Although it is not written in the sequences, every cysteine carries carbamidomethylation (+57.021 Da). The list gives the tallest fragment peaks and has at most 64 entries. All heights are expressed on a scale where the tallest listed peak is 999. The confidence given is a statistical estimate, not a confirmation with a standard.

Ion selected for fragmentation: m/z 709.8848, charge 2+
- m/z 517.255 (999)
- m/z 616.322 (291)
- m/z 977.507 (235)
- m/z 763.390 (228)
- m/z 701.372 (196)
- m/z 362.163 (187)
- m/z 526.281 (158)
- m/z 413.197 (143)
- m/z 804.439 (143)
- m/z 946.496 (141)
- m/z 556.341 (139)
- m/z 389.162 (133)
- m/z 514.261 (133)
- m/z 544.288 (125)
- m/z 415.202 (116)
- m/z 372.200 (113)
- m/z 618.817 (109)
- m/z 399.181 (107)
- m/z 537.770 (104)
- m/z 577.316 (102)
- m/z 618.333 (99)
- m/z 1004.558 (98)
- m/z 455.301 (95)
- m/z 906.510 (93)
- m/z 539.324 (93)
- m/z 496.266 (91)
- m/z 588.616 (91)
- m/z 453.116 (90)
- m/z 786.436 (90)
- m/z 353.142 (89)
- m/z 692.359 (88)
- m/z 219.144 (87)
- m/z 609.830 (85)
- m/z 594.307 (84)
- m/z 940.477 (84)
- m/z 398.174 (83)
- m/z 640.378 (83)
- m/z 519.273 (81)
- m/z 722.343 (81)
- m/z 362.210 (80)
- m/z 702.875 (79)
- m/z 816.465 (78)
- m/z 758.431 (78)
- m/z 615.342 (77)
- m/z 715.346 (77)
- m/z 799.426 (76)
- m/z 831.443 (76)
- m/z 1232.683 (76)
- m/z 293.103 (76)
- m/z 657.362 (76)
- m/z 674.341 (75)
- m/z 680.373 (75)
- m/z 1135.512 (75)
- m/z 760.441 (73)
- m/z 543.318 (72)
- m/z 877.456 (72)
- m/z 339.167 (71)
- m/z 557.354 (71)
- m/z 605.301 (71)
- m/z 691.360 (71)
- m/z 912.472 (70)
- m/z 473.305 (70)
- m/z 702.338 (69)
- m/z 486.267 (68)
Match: WGK(carb)VFGILEQAK (confidence 0.35); or none of these (confidence 0.65)
Neutral mass: 1417.755 Da
Marked peaks: 398.174 is b3-NH3, 415.202 is b3, 496.266 is b4-H2O, 514.261 is b4, 701.372 is parent-NH3^2+, 758.431 is y7, 831.443 is b7, 1004.558 is y9, 1232.683 is y11

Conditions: The sample: organism: Macaca fascicularis; material: sperm. The peptides result from digestion with trypsin. Mass spectrometer: timsTOF Pro.